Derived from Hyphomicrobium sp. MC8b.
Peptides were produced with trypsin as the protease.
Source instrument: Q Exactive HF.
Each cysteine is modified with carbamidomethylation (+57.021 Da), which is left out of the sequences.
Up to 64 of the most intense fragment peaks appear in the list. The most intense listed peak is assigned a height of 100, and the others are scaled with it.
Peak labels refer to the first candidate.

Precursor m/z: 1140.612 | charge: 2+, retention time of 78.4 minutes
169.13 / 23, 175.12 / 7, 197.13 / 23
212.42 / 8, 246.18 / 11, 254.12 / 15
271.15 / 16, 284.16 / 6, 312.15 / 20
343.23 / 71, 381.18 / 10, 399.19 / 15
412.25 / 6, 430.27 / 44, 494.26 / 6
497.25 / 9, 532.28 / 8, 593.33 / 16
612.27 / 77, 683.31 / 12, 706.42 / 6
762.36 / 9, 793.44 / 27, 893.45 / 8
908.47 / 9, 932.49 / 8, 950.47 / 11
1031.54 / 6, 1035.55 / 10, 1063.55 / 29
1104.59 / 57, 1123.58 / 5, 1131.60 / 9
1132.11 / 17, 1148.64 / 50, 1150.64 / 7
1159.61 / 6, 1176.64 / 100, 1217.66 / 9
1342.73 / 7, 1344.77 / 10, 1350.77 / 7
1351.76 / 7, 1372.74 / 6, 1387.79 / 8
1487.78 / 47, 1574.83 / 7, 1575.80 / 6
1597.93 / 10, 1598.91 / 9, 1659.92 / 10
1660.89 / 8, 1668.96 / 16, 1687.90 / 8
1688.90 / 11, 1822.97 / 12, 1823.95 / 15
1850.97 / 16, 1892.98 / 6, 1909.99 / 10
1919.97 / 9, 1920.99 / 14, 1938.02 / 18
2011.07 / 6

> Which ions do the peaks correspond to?
| m/z | ion |
|---|---|
| 246.18 | y2 |
| 343.23 | y3 |
| 430.27 | y4 |
| 593.33 | y5 |
| 706.42 | y6 |
| 793.44 | y7 |
| 908.47 | y8 |
| 1104.59 | y10 |
| 1387.79 | y13 |
| 1597.93 | y15 |
| 1668.96 | y16 |
| 271.15 | b2 |
| 497.25 | b4 |
| 612.27 | b5 |
| 683.31 | b6 |
| 893.45 | b8 |
| 950.47 | b9 |
| 1063.55 | b10 |
| 532.28 | b10++ |
| 1176.64 | b11 |
| 1487.78 | b14 |
| 1574.83 | b15 |
| 1687.90 | b16 |
| 1850.97 | b17 |
| 412.25 | y4-H2O |
| 254.12 | b2-NH3 |
| 1159.61 | b11-NH3 |
| 1919.97 | b18-H2O |
| 1035.55 | a10 |
| 1148.64 | a11 |
| 1822.97 | a17 |
| 1131.60 | parent-H2O++ |
| 1132.11 | parent-NH3++ |
| 169.13 | PV-CO internal |
| 197.13 | PV internal |
| 284.16 | SPV internal |
| 312.15 | PVD internal |
| 399.19 | PVDS internal |
| 1688.90 | b16 isotope |

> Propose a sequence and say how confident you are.
NRPEDAPIGLIPVDSLYSPVK
Assignment confidence: almost certain, 99%
Also possible: n/a

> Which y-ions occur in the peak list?
y2, y3, y4, y5, y6, y7, y8, y10, y13, y15 and y16.